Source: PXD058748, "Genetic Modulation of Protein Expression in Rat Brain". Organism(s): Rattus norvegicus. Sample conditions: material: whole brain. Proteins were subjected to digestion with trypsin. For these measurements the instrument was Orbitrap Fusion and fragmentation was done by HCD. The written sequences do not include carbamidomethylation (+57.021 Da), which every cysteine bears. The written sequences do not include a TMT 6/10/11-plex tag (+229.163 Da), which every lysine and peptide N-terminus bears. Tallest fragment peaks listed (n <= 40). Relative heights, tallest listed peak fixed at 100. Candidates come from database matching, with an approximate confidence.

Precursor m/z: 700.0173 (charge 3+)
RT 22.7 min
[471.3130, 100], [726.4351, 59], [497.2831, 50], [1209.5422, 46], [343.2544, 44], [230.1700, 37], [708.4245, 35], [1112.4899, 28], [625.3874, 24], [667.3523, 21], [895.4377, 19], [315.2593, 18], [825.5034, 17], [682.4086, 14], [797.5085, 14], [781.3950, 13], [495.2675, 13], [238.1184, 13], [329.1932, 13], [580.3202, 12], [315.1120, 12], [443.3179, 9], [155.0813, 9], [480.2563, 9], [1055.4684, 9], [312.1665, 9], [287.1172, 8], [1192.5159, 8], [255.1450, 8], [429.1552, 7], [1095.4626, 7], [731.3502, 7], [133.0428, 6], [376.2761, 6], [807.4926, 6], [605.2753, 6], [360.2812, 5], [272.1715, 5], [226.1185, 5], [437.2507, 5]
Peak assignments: 272.1715 is y2 +PR, 329.1932 is y3 +G, 497.2831 is y5 +PA, 731.3502 is y7 +SM[Oxidation], 343.2544 is b1 +I, 471.3130 is b2 +Q, 625.3874 is b4 +PG, 726.4351 is b5 +T, 825.5034 is b6 +V, 255.1450 is y2-NH3, 312.1665 is y3-NH3, 480.2563 is y5-NH3, 580.3202 is y6-CH4SO, 667.3523 is y7-CH4SO, 781.3950 is y8-CH4SO, 895.4377 is y9-CH4SO, 1055.4684 is y10-CH4SO, 1112.4899 is y11-CH4SO, 1209.5422 is y12-CH4SO, 708.4245 is b5-H2O, 807.4926 is b6-H2O, 315.2593 is a1, 443.3179 is a2, 797.5085 is a6, 155.0813 is int. PG, 226.1185 is int. QP, 315.1120 is int. PGC, 429.1552 is int. PGCN, 133.0428 is Imm-C(cam), 230.1700 is cleaved tag
Potential peptides:
  IQPGTVPGCNNSM[Oxidation]PAGPR, probability 0.99
Modifications: oxidation on M13; Chemical formula: C84[13C]4H145N26[15N]O28S2; Backbone bonds with an ion: 9 of 17; Protein: Phospholipid phosphatase-related protein type 4 (Plppr4, Q7TMB7); Stretches of unproven order: P3-G4, P7-N11, S12-M13, P14-A15, P17-R18